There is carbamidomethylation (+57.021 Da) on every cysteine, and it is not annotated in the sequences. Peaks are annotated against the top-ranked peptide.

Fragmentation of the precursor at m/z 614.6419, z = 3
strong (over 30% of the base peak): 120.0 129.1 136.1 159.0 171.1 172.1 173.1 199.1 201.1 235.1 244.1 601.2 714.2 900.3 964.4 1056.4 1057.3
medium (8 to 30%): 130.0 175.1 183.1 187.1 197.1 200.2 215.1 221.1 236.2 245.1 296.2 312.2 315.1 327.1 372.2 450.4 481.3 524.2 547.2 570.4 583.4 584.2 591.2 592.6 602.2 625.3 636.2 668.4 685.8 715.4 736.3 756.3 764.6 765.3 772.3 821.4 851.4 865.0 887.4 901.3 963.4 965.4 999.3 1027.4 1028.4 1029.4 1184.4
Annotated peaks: y1 +R at 175.1 | y2 +H at 312.2 | y3++ +E at 221.1 | y4 +C at 601.2 | y5 +L at 714.2 | y6 +W at 900.3 | y7 +V at 999.3 | y8 +G at 1056.4 | y9 +Q at 1184.4 | y9++ at 592.6 | y10++ +W at 685.8 | y11++ +T at 736.3 | y12++ +G at 765.3 | y13++ +L at 821.4 | y14++ +S at 865.0 | b2 +LS at 201.1 | b2-H2O at 183.1 | b3-H2O at 296.2 | a2 at 173.1 | imm W at 159.0 | y4 iso1 at 602.2 | y5 iso1 at 715.4 | y6 iso1 at 901.3 | y8 iso1 at 1057.3
Putative peptide: LSLGTWQGVWLCEHR (very high, 99%)
PTMs: only the fixed ones
Chemical formula: C83H124N24O22S
Calculated monoisotopic mass: 1840.9043 Da
Precursor error: -0.2 ppm
Intensity explained: 45%
Cleavages seen: 14 of 14
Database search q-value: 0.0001

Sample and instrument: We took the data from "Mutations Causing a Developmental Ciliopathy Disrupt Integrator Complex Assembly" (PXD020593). The study covers Drosophila melanogaster and Homo sapiens. Sample conditions: strain: S2. Proteins were proteolysed with trypsin. Instrument | Orbitrap Fusion. Fragment tolerance: 0.5 m/z.